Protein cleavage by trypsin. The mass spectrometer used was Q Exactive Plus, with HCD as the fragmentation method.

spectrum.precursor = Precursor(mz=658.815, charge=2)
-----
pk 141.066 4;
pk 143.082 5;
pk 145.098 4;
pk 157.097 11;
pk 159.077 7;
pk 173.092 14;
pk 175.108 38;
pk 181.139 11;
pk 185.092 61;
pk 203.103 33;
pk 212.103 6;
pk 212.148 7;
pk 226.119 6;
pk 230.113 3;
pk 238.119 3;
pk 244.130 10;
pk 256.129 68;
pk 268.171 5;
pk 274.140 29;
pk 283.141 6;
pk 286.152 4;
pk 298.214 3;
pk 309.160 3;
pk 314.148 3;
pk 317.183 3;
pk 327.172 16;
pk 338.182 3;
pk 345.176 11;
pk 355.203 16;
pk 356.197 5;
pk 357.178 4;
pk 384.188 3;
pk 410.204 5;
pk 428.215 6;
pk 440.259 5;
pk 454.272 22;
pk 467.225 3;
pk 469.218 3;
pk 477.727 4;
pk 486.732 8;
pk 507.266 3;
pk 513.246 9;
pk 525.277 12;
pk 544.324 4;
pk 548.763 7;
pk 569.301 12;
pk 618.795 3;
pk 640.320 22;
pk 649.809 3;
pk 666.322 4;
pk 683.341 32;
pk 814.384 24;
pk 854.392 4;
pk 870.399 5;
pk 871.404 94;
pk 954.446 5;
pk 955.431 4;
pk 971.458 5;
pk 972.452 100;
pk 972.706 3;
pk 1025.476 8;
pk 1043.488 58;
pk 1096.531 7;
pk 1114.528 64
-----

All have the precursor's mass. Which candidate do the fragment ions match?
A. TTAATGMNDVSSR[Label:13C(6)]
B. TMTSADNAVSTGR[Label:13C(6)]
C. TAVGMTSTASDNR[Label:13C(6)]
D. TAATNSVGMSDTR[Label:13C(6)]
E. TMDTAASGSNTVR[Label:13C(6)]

It's A: TTAATGMNDVSSR[Label:13C(6)]. Per candidate, the matched b and y ions number 15 for A, 1 for B, 3 for C, 6 for D and 1 for E.

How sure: 99%
Peak assignments: {"int(TG-H2O)": 141.066, "int(AA)": 143.082, "int(TA-CO)": 145.098, "int(TG)": 159.077, "int(TA)": 173.092, "a2": 175.108, "y1": 181.139, "b2-H2O": 185.092, "b2": 203.103, "int(ATG-H2O)": 212.103, "int(TAA-H2O)": 226.119, "int(ATG)": 230.113, "int(TAA)": 244.130, "b3-H2O": 256.129, "y2": 268.171, "b3": 274.140, "a4": 317.183, "b4": 345.176, "y3": 355.203, "b5-H2O": 428.215, "y4": 454.272, "y9-H2O++": 477.727, "y9++": 486.732, "y10-H2O++": 513.246, "y11-H2O++": 548.763, "y5": 569.301, "prec-H2O++": 649.809, "y6-NH3": 666.322, "y6": 683.341, "y7": 814.384, "y8": 871.404, "y9-H2O": 954.446, "y9-NH3": 955.431, "y9": 972.452, "y10-H2O": 1025.476, "y10": 1043.488, "y11": 1114.528}